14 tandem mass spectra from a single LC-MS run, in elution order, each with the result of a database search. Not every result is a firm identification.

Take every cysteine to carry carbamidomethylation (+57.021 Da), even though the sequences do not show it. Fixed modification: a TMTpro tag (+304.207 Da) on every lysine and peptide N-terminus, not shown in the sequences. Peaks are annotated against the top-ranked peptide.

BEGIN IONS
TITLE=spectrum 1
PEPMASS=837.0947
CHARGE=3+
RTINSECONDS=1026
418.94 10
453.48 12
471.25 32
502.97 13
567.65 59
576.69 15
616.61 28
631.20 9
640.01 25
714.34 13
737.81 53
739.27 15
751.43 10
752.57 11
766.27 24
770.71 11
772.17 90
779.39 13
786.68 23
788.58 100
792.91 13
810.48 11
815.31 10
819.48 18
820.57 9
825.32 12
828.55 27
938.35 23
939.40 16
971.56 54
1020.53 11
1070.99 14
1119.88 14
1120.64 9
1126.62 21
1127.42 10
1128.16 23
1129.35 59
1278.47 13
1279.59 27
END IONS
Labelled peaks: 471.25: y_4 | 714.34: y_6 +QD | 938.35: y_8 +SH | 1278.47: y_11 +PQD | 640.01: y_11^2 | 418.94: b_2^2 +KV | 786.68: b_8^2 | 1119.88: b_14^2 | 779.39: b_15^3 +P | 788.58: y_14-H3PO4^2 | 828.55: y_14-H2O^2 | 819.48: b_2-NH3 | 453.48: b_3-H3PO4^2 | 567.65: b_5-H3PO4^2 | 737.81: b_8-H3PO4^2 | 820.57: b_2-NH3 M+1 | 939.40: y_8 M+1
First choice: KVS[Phospho]VEPQDSHQDAQPR (0.99)
Intensity explained: 48%
Cleavages seen: 7 of 15
Order not shown by the fragments: K1-V2, S3-E5, P6-D8, S9-H10, Q11-D12, A13-Q14

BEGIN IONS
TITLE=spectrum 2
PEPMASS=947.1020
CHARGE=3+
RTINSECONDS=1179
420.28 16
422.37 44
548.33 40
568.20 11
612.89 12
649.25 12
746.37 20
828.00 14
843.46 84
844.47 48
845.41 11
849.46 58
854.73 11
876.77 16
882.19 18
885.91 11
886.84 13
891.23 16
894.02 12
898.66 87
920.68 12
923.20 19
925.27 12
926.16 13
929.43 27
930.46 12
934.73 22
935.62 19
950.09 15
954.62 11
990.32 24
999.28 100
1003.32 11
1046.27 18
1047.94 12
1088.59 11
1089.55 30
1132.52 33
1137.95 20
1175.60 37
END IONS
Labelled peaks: 649.25: y_3 +TPK | 746.37: y_4 +P | 843.46: y_5 +P | 422.37: y_5^2 | 420.28: b_1 +D | 876.77: b_14^2 | 934.73: b_15^2 +D | 999.28: b_16^2 +E | 954.62: y_6-H2O | 612.89: b_10-H3PO4^2 | 828.00: b_14-H3PO4^2 | 950.09: b_16-H3PO4^2 | 548.33: y_2 or b_3 | 844.47: y_5 M+1
First choice: DGAHS[Phospho]GDPNSATEEDEPPTPK (0.60); or DGAHSGDPNS[Phospho]ATEEDEPPTPK (0.30); or DGAHSGDPNSAT[Phospho]EEDEPPTPK (0.05)

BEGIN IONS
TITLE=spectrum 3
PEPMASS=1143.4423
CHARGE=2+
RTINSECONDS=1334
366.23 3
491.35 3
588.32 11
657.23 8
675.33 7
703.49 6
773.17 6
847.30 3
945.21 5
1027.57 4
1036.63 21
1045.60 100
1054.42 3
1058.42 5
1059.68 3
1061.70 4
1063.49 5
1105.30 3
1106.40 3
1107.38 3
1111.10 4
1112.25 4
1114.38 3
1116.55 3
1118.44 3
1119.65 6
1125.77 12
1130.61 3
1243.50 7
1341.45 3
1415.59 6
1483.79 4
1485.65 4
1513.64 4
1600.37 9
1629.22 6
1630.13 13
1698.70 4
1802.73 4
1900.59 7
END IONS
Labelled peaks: 588.32: y_6 | 703.49: y_7 +D | 1341.45: y_12 | 1513.64: y_14 +GD | 491.35: b_2 +AD | 773.17: b_4 +S[Phospho]D | 945.21: b_6 +GD | 1058.42: b_7 +L | 1698.70: b_12 | 1130.61: y_11-H3PO4 | 1243.50: y_12-H3PO4 | 1415.59: y_14-H3PO4 | 675.33: b_4-H3PO4 | 847.30: b_6-H3PO4 | 1485.65: b_11-H3PO4 | 1600.37: b_12-H3PO4 | 1900.59: b_16-H3PO4
First choice: ADS[Phospho]DGDLS[Phospho]ENDDGAGDLR (0.90)
Intensity explained: 30%
Cleavages seen: 6 of 17
Order not shown by the fragments: A1-D2, S3-D4, G5-D6, S8-D11, G13-R18

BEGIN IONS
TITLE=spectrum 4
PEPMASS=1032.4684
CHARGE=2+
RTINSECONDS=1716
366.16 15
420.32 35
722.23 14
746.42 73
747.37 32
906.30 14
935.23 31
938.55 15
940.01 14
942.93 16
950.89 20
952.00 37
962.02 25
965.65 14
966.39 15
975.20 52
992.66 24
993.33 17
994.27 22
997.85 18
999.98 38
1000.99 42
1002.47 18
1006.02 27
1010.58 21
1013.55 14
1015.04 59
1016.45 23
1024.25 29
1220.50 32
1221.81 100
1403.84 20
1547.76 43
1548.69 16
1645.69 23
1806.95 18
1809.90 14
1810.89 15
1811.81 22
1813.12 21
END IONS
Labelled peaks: 1024.25: y_9 | 1220.50: y_11 +PV | 420.32: b_1 +D | 746.42: b_5-H3PO4 | 747.37: b_5-H3PO4 M+1
First choice: DGSIS[Phospho]PVSSECSAVER (0.55); or DGS[Phospho]ISPVSSECSAVER (0.05)

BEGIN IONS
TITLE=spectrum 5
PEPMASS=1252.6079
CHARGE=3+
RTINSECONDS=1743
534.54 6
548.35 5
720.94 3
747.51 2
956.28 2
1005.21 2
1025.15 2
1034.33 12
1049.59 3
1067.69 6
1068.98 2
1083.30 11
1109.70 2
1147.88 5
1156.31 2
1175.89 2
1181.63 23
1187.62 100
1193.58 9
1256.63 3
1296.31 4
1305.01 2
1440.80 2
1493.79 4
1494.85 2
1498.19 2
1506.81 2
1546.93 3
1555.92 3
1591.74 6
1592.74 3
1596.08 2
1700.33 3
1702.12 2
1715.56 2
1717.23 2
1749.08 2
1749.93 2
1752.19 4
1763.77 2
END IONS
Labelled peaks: 548.35: y_2 +PK | 1067.69: y_4 +SK | 534.54: y_4^2 | 1440.80: y_7 +EED | 720.94: y_7^2 | 1083.30: y_14^2 | 1591.74: b_8 | 956.28: y_12-H3PO4^2 | 1034.33: y_14-H3PO4^2 | 1049.59: b_4-H3PO4 | 1493.79: b_8-H3PO4 | 747.51: b_8-H3PO4^2 | 1494.85: b_8-H3PO4 M+1 | 1592.74: b_8 M+1
First choice: QKS[Phospho]DAEEDGVTGS[Phospho]QDEEDSKPK (0.55); or QKS[Phospho]DAEEDGVT[Phospho]GSQDEEDSKPK (0.30)

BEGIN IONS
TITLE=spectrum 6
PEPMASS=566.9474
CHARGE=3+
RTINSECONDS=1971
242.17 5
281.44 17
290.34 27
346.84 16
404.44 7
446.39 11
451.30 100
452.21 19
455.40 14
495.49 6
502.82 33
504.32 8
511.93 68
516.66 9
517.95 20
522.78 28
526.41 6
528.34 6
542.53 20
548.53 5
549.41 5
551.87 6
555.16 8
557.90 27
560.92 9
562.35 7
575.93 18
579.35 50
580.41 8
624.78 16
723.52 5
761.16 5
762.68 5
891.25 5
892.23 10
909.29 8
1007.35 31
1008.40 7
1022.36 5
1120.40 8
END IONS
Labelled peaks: 451.30: y_1 +K | 579.35: y_2 +Q | 290.34: y_2^2 | 346.84: y_3^2 +L | 404.44: y_4^2 +D | 761.16: b_4 | 892.23: b_5 +M | 1007.35: b_6 +D | 504.32: b_6^2 | 1120.40: b_7 +L | 624.78: b_8^2 +Q | 909.29: b_6-H3PO4 | 455.40: b_6-H3PO4^2 | 1022.36: b_7-H3PO4 | 511.93: b_7-H3PO4^2 | 551.87: b_7-H2O^2 | 575.93: b_8-H3PO4^2 | 452.21: y_1 M+1 | 580.41: y_2 M+1 | 1008.40: b_6 M+1
First choice: SS[Phospho]SDMDLQK (0.45); or SSS[Phospho]DMDLQK (0.30); or S[Phospho]SSDMDLQK (0.25)

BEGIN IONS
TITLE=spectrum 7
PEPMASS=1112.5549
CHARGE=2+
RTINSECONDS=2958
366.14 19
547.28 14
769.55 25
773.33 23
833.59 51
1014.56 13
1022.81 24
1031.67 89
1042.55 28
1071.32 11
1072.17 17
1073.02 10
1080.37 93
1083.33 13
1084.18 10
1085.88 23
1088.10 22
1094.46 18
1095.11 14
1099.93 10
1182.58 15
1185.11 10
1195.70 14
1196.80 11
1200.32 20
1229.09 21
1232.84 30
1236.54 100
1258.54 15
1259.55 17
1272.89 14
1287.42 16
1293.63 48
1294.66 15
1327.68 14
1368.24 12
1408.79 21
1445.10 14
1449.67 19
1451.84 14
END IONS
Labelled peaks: 833.59: y_7 | 1182.58: y_10 +PAT[Phospho] | 1451.84: y_13 +PTA | 547.28: b_2 +NQ | 773.33: b_4 +PE | 1042.55: b_7 +PTA | 1236.54: y_11-NH3 | 1293.63: b_10-H3PO4 | 1014.56: y_8 or a_7 | 1294.66: b_10-H3PO4 M+1
First choice: NQPEPTAPAT[Phospho]PM[Oxidation]TSLLR (0.80); or NQPEPTAPATPM[Oxidation]TS[Phospho]LLR (0.05)

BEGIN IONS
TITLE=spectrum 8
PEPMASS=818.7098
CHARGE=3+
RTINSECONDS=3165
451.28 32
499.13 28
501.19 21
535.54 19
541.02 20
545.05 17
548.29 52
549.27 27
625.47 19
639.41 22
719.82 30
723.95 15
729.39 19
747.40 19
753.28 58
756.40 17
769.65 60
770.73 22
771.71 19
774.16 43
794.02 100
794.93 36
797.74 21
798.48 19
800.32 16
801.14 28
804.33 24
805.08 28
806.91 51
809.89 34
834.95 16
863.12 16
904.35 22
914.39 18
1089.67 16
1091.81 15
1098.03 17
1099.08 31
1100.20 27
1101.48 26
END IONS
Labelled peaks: 914.39: b_5 | 501.19: b_6^2 +S | 545.05: b_7^2 +S | 1091.81: b_17-H3PO4^2
First choice: ETEHISSPWGESS[Phospho]PEELR (0.65); or ETEHISSPWGES[Phospho]SPEELR (0.15); or ETEHISS[Phospho]PWGESSPEELR (0.05)

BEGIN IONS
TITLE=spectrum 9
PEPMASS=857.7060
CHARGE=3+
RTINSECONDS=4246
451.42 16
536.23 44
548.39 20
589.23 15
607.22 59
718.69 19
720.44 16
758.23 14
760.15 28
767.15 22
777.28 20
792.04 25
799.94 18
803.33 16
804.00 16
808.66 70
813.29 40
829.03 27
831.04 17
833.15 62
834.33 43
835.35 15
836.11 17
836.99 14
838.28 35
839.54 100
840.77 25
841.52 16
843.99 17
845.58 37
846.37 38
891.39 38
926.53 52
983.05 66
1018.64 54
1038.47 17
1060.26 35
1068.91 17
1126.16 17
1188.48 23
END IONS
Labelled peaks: 536.23: y_4 | 607.22: y_5 +A | 720.44: y_6 +I | 777.28: y_7 +G | 834.33: y_8 +G | 891.39: y_9 +G | 1038.47: y_10 +F | 548.39: b_2 +GW | 1188.48: b_7 | 926.53: b_14^2 | 983.05: b_15^2 +I | 1018.64: b_16^2 +A | 1068.91: b_17^2 +T | 589.23: y_5-H2O | 758.23: b_10-H2O^2 | 792.04: b_11-H3PO4^2 | 1060.26: b_6 or b_17-H2O^2 | 835.35: y_8 M+1
First choice: GWS[Phospho]ESEQSEEFGGGIATMER (0.60); or GWSES[Phospho]EQSEEFGGGIATMER (0.35)

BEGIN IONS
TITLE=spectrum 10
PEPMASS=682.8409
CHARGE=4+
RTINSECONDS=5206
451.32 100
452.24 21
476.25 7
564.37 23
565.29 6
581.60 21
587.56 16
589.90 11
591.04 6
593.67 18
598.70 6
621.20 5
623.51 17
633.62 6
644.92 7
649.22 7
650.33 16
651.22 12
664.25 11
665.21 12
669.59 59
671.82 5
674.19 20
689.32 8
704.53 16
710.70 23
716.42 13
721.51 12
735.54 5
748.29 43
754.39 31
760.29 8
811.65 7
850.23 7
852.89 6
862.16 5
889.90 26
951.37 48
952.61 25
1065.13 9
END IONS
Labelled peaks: 451.32: y_1 +K | 564.37: y_2 +L | 889.90: y_13^2 | 664.25: b_3 +DED | 850.23: b_5 +AD | 951.37: b_6 +T | 452.24: y_1 M+1 | 565.29: y_2 M+1
First choice: DEDADTPS[Phospho]PTLLTYSSSLK (0.30); or DEDADTPSPTLLTYS[Phospho]SSLK (0.15); or DEDADTPSPTLLT[Phospho]YSSSLK (0.15); or DEDADTPSPTLLTYSS[Phospho]SLK (0.15)

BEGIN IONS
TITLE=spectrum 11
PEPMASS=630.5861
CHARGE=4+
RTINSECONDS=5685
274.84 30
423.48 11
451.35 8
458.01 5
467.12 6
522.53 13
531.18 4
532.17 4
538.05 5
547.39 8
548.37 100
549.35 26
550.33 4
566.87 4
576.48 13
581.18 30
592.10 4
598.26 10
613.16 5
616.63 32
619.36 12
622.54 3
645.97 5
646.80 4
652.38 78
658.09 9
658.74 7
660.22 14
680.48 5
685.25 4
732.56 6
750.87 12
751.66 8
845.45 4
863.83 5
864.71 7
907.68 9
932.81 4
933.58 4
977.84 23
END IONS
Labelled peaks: 451.35: y_1 +K | 548.37: y_2 +P | 274.84: y_2^2 | 619.36: y_3 +A | 680.48: y_10^2 | 732.56: b_4 | 423.48: b_5^2 +L | 581.18: b_8^2 +SEV | 616.63: b_9^2 +A | 660.22: b_10^2 +S | 907.68: b_14^2 | 750.87: b_12-H3PO4^2 | 549.35: y_2 M+1
First choice: VEQALSEVASS[Phospho]LQSSAPK (0.50); or VEQALSEVAS[Phospho]SLQSSAPK (0.25); or VEQALSEVASSLQS[Phospho]SAPK (0.10); or VEQALSEVASSLQSS[Phospho]APK (0.05)

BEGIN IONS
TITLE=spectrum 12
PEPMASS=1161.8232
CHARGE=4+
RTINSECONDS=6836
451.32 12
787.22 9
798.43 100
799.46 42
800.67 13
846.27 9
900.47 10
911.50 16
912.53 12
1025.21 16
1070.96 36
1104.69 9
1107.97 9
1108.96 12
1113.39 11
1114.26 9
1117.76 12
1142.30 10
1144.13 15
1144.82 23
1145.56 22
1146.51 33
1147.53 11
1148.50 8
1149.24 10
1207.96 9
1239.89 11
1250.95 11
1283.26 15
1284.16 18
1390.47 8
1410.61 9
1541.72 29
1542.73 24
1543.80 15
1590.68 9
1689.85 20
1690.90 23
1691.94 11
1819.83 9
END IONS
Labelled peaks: 451.32: y_1 +K | 798.43: y_4 +PSY | 911.50: y_5 +L | 1541.72: y_12 | 900.47: b_6 | 1590.68: b_12 | 1689.85: b_13 +V | 1025.21: b_16^2 +EET | 1250.95: b_20^2 | 799.46: y_4 M+1 | 912.53: y_5 M+1 | 1542.73: y_12 M+1 | 1690.90: b_13 M+1
First choice: GPLSQLCDTNEAVEETQEPPES[Phospho]PPLSASNASLLPSYK (0.55); or GPLSQLCDTNEAVEETQEPPESPPLSASNAS[Phospho]LLPSYK (0.15); or GPLSQLCDTNEAVEETQEPPESPPLS[Phospho]ASNASLLPSYK (0.05); or GPLSQLCDTNEAVEETQEPPESPPLSAS[Phospho]NASLLPSYK (0.05)

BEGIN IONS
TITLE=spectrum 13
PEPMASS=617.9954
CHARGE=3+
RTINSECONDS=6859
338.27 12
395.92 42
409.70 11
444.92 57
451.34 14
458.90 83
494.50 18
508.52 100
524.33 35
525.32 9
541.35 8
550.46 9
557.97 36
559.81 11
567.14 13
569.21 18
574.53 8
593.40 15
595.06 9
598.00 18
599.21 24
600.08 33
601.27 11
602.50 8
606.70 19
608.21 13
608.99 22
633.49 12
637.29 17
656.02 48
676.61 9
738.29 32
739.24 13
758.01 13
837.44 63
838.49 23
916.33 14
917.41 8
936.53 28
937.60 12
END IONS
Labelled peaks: 338.27: y_2 +YR | 524.33: y_3 +W | 637.29: y_4 +L | 738.29: y_5 +T | 837.44: y_6 +V | 936.53: y_7 +V | 567.14: y_9^2 +PV | 916.33: b_5 | 508.52: b_6^2 +V | 557.97: b_7^2 +V | 758.01: b_10^2 +TLW | 656.02: b_9-H2O^2 | 608.21: b_8^2 or y_10-H3PO4^2 | 525.32: y_3 M+1 | 739.24: y_5 M+1 | 838.49: y_6 M+1 | 937.60: y_7 M+1
First choice: AYT[Phospho]PVVVTLWYR (0.90); or AY[Phospho]TPVVVTLWYR (0.10)
Intensity explained: 51%
Cleavages seen: 7 of 11
Order not shown by the fragments: A1-T3, P4-V5, Y11-R12

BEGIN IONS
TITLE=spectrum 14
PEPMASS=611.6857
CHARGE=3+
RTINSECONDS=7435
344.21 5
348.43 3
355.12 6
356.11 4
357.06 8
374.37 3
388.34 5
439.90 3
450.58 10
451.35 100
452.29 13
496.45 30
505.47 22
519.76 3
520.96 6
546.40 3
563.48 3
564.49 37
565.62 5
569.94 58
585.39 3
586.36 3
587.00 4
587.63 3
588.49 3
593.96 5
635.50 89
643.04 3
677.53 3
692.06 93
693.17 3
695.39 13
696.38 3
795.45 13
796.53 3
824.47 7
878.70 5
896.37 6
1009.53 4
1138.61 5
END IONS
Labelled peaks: 451.35: y_1 +K | 564.49: y_2 +L | 695.39: y_3 +M | 824.47: y_4 +E | 519.76: y_6^2 +TI | 585.39: b_2 +S[Phospho]L | 795.45: b_4 +PI | 896.37: b_5 +T | 1009.53: b_6 +I | 505.47: b_6^2 | 1138.61: b_7 +E | 569.94: b_7^2 | 635.50: b_8^2 +M | 692.06: b_9^2 +L | 546.40: y_2-H2O | 439.90: b_5-H2O^2 | 496.45: b_6-H2O^2 | 520.96: b_7-H3PO4^2 | 643.04: b_9-H3PO4^2 | 452.29: y_1 M+1 | 565.62: y_2 M+1 | 696.38: y_3 M+1 | 796.53: b_4 M+1
First choice: S[Phospho]LPITIEMLK (0.98)
Intensity explained: 87%
Cleavages seen: 7 of 9
Order not shown by the fragments: S1-L2, P3-I4

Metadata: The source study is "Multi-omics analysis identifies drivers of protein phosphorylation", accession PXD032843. Biological source: Mus musculus. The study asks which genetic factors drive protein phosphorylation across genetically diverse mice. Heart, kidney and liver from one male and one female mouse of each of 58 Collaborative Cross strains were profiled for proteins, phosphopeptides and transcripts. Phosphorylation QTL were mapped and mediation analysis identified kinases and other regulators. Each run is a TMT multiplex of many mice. Conditions of this sample: strain: Collaborative Cross strains (mixed in multiplex); material: kidney; treatment: fasted 6 hours; extract: Fe-NTA phosphopeptide enrichment; multiplexed samples: male and female mice of 58 Collaborative Cross strains plus pooled reference. The protein sample was treated with trypsin for digestion. Fragmentation was done with CID. MS2 resolution: low (0.5 m/z tolerance).